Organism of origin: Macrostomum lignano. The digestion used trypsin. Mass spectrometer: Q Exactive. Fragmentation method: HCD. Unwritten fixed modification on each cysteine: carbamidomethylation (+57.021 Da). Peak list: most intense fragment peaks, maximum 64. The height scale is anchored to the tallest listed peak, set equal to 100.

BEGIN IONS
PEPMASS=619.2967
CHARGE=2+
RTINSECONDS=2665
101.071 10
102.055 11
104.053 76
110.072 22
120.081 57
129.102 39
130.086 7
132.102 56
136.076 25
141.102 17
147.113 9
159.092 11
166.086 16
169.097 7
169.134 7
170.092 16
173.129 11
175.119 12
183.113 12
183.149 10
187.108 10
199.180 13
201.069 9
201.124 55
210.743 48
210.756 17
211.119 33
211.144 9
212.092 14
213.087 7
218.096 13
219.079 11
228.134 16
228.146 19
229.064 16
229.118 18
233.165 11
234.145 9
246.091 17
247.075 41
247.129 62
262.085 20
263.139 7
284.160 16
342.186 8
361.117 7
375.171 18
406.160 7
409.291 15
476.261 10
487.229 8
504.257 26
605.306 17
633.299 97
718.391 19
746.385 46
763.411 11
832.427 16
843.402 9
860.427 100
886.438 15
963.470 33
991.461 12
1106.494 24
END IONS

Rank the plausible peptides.
ARFEELNMDL [almost certain]

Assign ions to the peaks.
m/z 102.06: imm E
m/z 104.05: imm M
m/z 120.08: imm F
m/z 132.10: y1
m/z 211.12: b2-NH3
m/z 218.10: int NM-CO
m/z 219.08: int MD-CO
m/z 228.13: int LN
m/z 228.15: b2
m/z 229.12: y2-H2O
m/z 246.09: int NM
m/z 247.08: int MD
m/z 247.13: y2
m/z 361.12: int NMD
m/z 406.16: int FEE
m/z 476.26: a4
m/z 487.23: b4-NH3
m/z 504.26: b4
m/z 605.31: a5
m/z 633.30: b5
m/z 718.39: a6
m/z 746.39: b6
m/z 832.43: a7
m/z 843.40: b7-NH3
m/z 860.43: b7
m/z 963.47: a8
m/z 991.46: b8
m/z 1106.49: b9

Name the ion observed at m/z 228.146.
m/z 228.146 is due to b2, that is, the first 2 residues (AR), charge 1+.

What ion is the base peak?
m/z 860.427 is due to b7, that is, the first 7 residues (ARFEELN), charge 1+.

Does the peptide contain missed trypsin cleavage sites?
Yes, 1: after R2.

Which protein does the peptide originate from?
Ski_Sno domain-containing protein (A0A1I8ISC1), residues 458 to 467; it is shared, with other genes numbering 8.